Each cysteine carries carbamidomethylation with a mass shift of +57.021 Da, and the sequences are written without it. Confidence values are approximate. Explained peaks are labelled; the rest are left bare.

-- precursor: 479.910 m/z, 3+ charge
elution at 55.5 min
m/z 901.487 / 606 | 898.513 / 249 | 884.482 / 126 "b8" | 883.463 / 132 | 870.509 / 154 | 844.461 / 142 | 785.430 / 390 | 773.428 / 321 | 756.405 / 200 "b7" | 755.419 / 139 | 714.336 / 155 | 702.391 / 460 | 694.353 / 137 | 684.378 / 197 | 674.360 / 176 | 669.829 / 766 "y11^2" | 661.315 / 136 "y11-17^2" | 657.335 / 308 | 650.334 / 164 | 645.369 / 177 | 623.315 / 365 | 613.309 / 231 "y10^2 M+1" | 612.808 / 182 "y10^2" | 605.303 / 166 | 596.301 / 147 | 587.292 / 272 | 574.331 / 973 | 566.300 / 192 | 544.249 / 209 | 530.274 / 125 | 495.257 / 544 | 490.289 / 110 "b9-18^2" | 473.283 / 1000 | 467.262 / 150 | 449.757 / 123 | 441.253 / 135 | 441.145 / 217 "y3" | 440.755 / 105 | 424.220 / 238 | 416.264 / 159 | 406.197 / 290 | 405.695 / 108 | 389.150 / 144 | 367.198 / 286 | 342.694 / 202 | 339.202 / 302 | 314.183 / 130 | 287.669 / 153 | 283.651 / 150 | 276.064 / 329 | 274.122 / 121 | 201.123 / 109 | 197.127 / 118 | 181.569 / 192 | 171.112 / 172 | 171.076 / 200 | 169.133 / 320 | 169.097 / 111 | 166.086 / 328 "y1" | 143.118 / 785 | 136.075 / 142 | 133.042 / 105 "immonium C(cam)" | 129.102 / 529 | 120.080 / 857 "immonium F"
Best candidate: VNSRGEIKLCDF (prob. 99%)
Mods: only the fixed ones | Chemical formula: C61H100N18O20S | Monoisotopic mass: 1436.7082 Da | Intensity explained: 19% | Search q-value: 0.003 | Neutral mass: 1436.708 Da | Residues whose order the peaks leave open: S3-I7, C10-D11

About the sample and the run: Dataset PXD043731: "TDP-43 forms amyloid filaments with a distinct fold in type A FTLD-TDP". Sample source (organism): Homo sapiens. Enzyme: chymotrypsin. Measured on Orbitrap Eclipse (HCD).